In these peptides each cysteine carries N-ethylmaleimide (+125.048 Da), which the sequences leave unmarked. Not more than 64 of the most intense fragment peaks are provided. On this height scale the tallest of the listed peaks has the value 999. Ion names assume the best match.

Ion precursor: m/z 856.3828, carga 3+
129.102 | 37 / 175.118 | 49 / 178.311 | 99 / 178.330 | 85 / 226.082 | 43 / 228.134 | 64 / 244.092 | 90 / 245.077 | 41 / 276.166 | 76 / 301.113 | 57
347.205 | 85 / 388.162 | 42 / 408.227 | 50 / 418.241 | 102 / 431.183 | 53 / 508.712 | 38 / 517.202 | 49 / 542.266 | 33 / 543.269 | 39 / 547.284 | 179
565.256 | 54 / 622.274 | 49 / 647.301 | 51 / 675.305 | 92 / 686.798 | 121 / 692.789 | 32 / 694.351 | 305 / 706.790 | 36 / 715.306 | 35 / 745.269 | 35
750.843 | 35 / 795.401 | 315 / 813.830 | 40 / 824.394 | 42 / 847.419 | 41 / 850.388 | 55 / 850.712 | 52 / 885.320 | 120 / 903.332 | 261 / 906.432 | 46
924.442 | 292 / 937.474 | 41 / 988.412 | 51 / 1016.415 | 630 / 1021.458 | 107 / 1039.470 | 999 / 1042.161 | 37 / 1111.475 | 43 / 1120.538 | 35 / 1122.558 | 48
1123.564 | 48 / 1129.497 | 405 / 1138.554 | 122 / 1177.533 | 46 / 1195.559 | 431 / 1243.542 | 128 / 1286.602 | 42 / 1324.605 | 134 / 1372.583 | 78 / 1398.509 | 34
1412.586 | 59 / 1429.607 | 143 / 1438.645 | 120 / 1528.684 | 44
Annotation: y1 +R 175.118, y2 +T 276.166, y3 +A 347.205, y4 +A 418.241, y5 +E 547.284, y6 +F 694.351, y7 +T 795.401, y8 +E 924.442, y9 +D 1039.470, y11 +GV 1195.559, y12 +E 1324.605, y13 +N 1438.645, b3 +SYH 388.162, b4 +E 517.202, b7 +CSA 903.332, b8 +L 1016.415, b8 2+ 508.712, b9 +L 1129.497, b9 2+ 565.256, b10 +N 1243.542, b10 2+ 622.274, b11 +E 1372.583, b11 2+ 686.798, b12 +G 1429.607, b12 2+ 715.306, b13 +V 1528.684, y8-H2O 906.432, y9-H2O 1021.458, y10-H2O 1120.538, y15-NH3 2+ 824.394, b7-H2O 885.320, b12-NH3 1412.586, b12-NH3 2+ 706.790, precursor-H2O 3+ 850.388, precursor-NH3 3+ 850.712, internal-NE-H2O 226.082, internal-LN 228.134, internal-NE 244.092, internal-DE 245.077, internal-NEG 301.113
Proposed sequence: SYHECSALLNEGVDETFEAATR - 99%
PTMs: only the fixed ones; Elemental formula: C109H163N29O41S; Calculated mass: 2566.1282 Da; Intensity explained: 83%; Backbone bonds with an ion: 17 of 21; Neutral mass: 2566.127 Da

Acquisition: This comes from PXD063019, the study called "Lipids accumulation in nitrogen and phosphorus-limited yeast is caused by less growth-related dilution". Species in the dataset: Yarrowia lipolytica and Rhodotorula toruloides. Recorded for this sample: strain: IFO0880; material: cells; method: label-free data-dependent acquisition, Orbitrap Fusion Lumos. The proteins underwent trypsin digestion. Fragmentation: HCD.